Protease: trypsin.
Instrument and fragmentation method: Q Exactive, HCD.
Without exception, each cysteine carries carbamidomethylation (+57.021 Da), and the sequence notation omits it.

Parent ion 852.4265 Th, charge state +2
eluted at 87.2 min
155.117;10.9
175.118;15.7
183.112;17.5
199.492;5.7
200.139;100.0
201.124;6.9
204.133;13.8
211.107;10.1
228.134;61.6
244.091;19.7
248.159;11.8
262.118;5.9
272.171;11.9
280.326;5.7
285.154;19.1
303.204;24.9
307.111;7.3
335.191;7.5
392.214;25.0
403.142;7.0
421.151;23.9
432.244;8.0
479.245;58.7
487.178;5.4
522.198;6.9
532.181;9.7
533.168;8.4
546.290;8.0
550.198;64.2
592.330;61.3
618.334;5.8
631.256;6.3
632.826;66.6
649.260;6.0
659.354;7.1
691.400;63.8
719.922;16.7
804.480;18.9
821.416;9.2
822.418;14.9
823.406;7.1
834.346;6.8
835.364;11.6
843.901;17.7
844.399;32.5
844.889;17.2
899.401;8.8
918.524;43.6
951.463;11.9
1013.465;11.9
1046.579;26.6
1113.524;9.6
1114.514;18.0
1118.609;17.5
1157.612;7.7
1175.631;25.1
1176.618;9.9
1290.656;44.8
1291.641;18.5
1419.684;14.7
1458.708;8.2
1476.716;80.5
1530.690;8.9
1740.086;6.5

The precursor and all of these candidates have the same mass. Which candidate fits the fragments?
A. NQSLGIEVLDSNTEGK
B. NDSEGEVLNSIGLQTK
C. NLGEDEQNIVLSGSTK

C, that is, NLGEDEQNIVLSGSTK.

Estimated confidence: secure
Ion assignments: 200.139: a2, 1476.716: y14, 691.400: y7, 228.134: b2, 592.330: y6, 479.245: y5, 1290.656: y12, 918.524: y9, 844.399: prec-NH3 2+ M+1, 1046.579: y10, 1175.631: y11, 392.214: y4, 285.154: b3, 804.480: y8, 843.901: prec-NH3 2+, 183.112: internal LS-H2O, 1419.684: y13, 1013.465: b9, 248.159: y2, 211.107: b2-NH3, 1458.708: y14-H2O, 1157.612: y11-H2O, 335.191: y3, 201.124: internal LS, 487.178: internal DEQN